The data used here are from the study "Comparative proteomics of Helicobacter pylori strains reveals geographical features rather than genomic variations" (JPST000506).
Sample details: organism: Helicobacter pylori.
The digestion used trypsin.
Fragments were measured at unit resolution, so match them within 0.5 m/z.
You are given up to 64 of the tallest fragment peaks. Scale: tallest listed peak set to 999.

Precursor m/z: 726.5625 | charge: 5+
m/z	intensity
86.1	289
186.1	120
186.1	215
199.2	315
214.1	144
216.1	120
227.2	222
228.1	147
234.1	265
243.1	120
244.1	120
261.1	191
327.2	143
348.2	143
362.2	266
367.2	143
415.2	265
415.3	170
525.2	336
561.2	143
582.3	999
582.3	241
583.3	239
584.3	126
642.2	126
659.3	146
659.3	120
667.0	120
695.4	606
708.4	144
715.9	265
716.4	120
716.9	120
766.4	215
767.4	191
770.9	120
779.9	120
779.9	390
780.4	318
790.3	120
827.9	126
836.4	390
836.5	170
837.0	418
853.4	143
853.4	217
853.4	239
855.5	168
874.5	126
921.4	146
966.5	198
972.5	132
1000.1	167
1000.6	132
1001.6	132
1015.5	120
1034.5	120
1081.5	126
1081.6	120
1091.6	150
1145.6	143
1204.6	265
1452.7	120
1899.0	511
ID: IISMSPPSSGGTH[Carbamidomethyl]LIQILNVMENADLSALGYGASK (confidence 0.10); or IISMSPPSSGGTHLIQILNVME[Carbamidomethyl]NADLSALGYGASK (confidence 0.10); or IISM[Carbamidomethyl]SPPSSGGTHLIQILNVMENADLSALGYGASK (confidence 0.05); or IISMSPPSSGGTHLIQILNVM[Carbamidomethyl]ENADLSALGYGASK (confidence 0.05)
Peaks accounted for (first sequence): [(86.1, "imm. L/I"), (199.2, "a2+"), (216.1, "y2-H2O+"), (227.2, "b2+"), (234.1, "y2+"), (348.2, "y7++"), (362.2, "y4+"), (525.2, "y5+"), (582.3, "y6+"), (695.4, "y7+"), (708.4, "b7-H2O+"), (766.4, "y8+"), (836.4, "y9-NH3+"), (853.4, "y9+"), (966.5, "y10+"), (1081.5, "y11+"), (1452.7, "y28++")]